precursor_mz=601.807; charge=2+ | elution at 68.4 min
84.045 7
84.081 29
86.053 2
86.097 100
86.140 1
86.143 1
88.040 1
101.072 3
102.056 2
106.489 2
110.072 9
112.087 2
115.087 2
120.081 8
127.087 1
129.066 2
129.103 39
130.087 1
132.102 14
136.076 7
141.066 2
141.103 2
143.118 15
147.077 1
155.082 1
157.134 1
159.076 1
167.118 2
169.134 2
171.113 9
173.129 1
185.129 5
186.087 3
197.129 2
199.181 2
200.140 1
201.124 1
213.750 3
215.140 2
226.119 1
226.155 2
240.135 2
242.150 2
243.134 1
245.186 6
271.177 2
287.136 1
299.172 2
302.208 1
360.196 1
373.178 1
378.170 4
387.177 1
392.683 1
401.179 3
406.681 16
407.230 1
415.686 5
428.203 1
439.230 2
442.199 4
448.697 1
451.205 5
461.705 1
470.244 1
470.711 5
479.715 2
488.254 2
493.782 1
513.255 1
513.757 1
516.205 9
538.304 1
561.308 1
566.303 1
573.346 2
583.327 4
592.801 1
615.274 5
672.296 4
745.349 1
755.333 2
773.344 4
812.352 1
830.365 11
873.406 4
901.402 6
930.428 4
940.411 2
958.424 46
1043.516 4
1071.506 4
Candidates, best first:
- REDDVGTGAGLL | confident
Molecular formula: C49H83N15O20
Intensity explained: 67%
Cleavages seen: 9 of 11
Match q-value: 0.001
Taxon: Homo sapiens
Observed mass: 1201.599 Da
Marked peaks: y(1) = 132.10; y(2) = 245.19; y(3) = 302.21; b(3) = 401.18; b(4) = 516.21; b(5) = 615.27; b(6) = 672.30; b(7) = 773.34; b(7)^2 = 387.18; b(8) = 830.37; b(8)^2 = 415.69; b(9) = 901.40; b(9)^2 = 451.21; b(10) = 958.42; b(10)^2 = 479.72; b(11) = 1071.51; b(7)-H2O = 755.33; b(7)-H2O^2 = 378.17; b(8)-H2O = 812.35; b(8)-H2O^2 = 406.68; b(9)-H2O^2 = 442.20; b(10)-H2O = 940.41; b(10)-H2O^2 = 470.71; a(7) = 745.35; a(9) = 873.41; a(10) = 930.43; a(11) = 1043.52; parent-H2O^2 = 592.80; internal-GA-CO = 101.07; internal-GA = 129.07; internal-GT-H2O = 141.07; internal-GL-CO = 143.12; internal-GT = 159.08; internal-GL = 171.11; internal-GAG = 186.09; internal-AGL = 242.15; internal-GTGA = 287.14; internal-GAGL = 299.17; imm E-H2O = 84.05; imm L/I = 86.10; imm D = 88.04; imm E = 102.06; imm R-NH3 = 112.09

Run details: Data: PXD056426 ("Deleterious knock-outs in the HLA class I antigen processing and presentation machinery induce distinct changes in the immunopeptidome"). Source species: Homo sapiens. Recorded for this sample: strain: HAP1; material: cultured cells; extract: HLA class I immunopeptides (W6/32 immunoprecipitation). Was there a digestion step? No, the peptides were measured without protease treatment. MS instrument: Q Exactive HF | fragmentation: HCD.